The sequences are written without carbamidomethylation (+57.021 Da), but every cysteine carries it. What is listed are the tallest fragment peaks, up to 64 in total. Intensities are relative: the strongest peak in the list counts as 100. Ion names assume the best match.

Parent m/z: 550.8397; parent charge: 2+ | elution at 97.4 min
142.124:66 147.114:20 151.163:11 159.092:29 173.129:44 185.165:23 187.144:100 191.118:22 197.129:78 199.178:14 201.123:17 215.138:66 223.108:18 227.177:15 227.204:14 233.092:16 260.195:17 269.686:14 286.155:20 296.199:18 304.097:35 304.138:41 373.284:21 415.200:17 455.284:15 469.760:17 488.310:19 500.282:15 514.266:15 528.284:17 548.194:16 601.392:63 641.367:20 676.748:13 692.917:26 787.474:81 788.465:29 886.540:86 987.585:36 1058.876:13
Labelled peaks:
147.114 y1
260.195 y2
373.284 y3
488.310 y4
601.392 y5
787.474 y6
886.540 y7
987.585 y8
215.138 b2
500.282 b4
197.129 b2-H2O
296.199 b3-H2O
187.144 a2
173.129 internal TV-CO
201.123 internal TV
227.177 internal LL
286.155 internal VW
415.200 internal WLD
455.284 internal LDLL
514.266 internal VWLD
528.284 internal WLDL
159.092 immonium W
Candidates, best first:
#1 ITVWLDLLK, 99%
Modifications: none
Calculated monoisotopic mass: 1099.6641 Da
Intensity explained: 66%
Cleavages seen: 8 of 8

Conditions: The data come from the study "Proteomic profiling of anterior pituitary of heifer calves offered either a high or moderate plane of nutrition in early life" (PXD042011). Species of origin: Bos taurus. The sample: material: anterior pituitary; time: 21 weeks of age. Digest: trypsin. MS2 spectra: HCD, acquired on Q Exactive HF.